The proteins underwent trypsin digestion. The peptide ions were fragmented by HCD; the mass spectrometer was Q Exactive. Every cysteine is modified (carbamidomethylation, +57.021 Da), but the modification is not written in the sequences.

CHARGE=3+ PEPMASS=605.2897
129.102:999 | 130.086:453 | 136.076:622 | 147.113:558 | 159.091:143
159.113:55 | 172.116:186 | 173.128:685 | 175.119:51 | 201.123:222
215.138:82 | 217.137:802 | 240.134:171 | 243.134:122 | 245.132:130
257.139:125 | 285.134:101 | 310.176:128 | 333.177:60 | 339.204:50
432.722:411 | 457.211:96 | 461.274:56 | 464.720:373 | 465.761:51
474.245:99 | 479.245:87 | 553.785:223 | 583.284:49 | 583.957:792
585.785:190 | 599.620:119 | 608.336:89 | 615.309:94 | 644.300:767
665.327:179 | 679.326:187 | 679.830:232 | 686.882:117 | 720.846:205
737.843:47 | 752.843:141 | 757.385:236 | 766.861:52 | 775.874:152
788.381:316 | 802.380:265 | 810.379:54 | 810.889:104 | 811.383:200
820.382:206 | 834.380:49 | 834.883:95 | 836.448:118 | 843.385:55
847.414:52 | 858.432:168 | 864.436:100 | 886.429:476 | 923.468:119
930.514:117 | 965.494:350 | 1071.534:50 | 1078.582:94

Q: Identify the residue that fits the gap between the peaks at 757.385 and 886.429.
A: The residue matching the gap of 129.044 is glutamate (E), residue mass 129.043.

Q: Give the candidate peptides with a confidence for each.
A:
* SLDRGDLEWREM(+15.99)YK (0.99)

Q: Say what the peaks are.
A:
  129.102 y1-H2O
  130.086 y1-NH3
  136.076 imm. Y
  147.113 y1
  159.091 imm. W
  173.128 a2
  201.123 b2
  310.176 y2
  432.722 y6-CH4SO++
  457.211 y3
  464.720 y6++
  553.785 y8-CH4SO++
  583.957 precursor-CH4SO+++
  585.785 y8++
  599.620 precursor-NH3+++
  644.300 b6
  679.326 b11++
  679.830 b11++ isotope
  752.843 b12++
  757.385 b7
  834.380 b13++
  834.883 b13++ isotope
  858.432 a8
  864.436 y6-CH4SO
  886.429 b8

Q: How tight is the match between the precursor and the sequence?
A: +0.4 ppm, based on a calculated m/z of 605.2894.